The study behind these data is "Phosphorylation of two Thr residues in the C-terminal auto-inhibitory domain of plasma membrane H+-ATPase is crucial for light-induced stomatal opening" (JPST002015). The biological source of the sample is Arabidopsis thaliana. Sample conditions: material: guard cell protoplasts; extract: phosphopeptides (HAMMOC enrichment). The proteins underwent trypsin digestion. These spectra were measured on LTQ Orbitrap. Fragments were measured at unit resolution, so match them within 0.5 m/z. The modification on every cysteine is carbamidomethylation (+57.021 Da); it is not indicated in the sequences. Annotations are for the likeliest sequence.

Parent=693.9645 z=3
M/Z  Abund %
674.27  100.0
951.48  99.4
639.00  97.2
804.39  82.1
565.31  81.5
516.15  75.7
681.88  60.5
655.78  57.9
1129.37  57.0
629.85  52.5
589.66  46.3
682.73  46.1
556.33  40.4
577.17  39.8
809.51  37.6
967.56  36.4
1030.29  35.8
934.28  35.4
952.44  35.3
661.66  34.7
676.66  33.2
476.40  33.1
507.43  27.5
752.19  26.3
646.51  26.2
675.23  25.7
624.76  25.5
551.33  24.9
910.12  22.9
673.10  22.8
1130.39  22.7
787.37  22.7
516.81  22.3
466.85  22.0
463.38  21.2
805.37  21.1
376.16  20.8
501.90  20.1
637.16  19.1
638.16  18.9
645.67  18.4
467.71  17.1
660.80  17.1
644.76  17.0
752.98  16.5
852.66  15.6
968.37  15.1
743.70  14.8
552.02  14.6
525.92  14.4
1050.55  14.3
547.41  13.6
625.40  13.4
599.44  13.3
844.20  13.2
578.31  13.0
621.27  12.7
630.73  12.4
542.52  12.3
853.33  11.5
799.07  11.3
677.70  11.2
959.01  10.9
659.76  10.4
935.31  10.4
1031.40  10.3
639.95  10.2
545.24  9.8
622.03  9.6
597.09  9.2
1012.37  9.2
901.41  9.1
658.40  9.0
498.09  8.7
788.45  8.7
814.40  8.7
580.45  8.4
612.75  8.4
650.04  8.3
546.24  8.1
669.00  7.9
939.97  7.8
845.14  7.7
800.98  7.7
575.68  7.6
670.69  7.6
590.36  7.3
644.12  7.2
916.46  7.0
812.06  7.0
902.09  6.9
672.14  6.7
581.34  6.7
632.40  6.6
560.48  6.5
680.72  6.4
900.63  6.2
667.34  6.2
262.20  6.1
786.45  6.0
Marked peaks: y2 at 262.20, y3 at 376.16, y5 at 577.17, y7 at 804.39, y8 at 951.48, y8^2 at 476.40, y9 at 1050.55, y9^2 at 525.92, y10^2 at 599.44, y14^2 at 799.07, y16^2 at 939.97, b7 at 812.06, b9 at 1030.29, b10 at 1129.37, b10^2 at 565.31, b11^2 at 639.00, b13^2 at 752.19, b14^2 at 809.51, b15^2 at 853.33, b16^2 at 910.12, b17^2 at 967.56, y7-H2O at 786.45, b9-H3PO4^2 at 466.85, b10-H2O^2 at 556.33, b11-H3PO4^2 at 589.66, b11-H2O^2 at 629.85, b12-H3PO4^2 at 646.51, b9^2 or b10-H3PO4^2 at 516.15, precursor-H3PO4^3 at 661.66, y5 iso1 at 578.31, y7 iso1 at 805.37, y8 iso1 at 952.44, b10 iso1 at 1130.39
Sequence: SNS(ph)DGRDAFVFLNNSNDK (toss-up); S(ph)NSDGRDAFVFLNNSNDK (toss-up)
Too few site-determining ions to place the modification firmly.
Precursor neutral mass: 2078.872 Da